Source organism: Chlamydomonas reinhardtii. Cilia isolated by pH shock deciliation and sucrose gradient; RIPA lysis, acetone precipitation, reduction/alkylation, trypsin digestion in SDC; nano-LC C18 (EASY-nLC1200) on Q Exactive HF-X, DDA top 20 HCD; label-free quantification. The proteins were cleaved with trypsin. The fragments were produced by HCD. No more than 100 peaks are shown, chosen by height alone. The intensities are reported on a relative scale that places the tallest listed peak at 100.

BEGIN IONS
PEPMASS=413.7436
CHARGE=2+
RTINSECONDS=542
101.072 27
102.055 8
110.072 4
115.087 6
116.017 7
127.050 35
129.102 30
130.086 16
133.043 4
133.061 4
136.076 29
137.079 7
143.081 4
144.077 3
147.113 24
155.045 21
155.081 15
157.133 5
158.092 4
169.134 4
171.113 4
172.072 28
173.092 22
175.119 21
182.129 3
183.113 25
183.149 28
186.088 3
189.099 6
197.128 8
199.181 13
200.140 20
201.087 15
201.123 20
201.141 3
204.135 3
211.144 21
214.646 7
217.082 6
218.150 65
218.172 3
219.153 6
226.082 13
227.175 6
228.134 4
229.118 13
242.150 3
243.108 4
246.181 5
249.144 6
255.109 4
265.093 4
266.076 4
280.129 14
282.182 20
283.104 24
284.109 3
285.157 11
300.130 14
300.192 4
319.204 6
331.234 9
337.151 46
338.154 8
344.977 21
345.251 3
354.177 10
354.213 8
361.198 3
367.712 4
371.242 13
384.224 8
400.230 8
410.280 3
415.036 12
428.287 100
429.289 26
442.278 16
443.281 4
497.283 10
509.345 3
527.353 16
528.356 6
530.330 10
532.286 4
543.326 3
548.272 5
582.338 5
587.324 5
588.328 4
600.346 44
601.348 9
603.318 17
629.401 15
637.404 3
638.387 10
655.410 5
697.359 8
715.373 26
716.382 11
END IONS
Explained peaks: y4 at 428.287, y2 at 218.150, y1-H2O at 129.102, b2 at 172.072, immonium Q at 101.072, y4 13C at 429.289, b3-NH3 at 283.104, y1 at 147.113, b2-NH3 at 155.045, y2-NH3 at 201.123, int PIA at 282.182, y2-H2O at 200.140, y1-NH3 at 130.086, y5 at 527.353, b3 at 300.130, y6-NH3 at 638.387, y3 at 331.234, y4²⁺ at 214.646, y5 13C at 528.356, y2 13C at 219.153, y6 at 655.410, y2-H2O 13C at 201.141, b3-NH3 13C at 284.109, a2 at 144.077
Plausible peptides:
1. GNQVPIAK, probability 99%
Mods: none
Explained intensity: 39%
Backbone bonds with an ion: 6 of 7
From protein: Flagellar associated protein (CHLRE_12g536600v5, A0A2K3D574)
Taxon: Chlamydomonas reinhardtii
Stretches of unproven order: G1-N2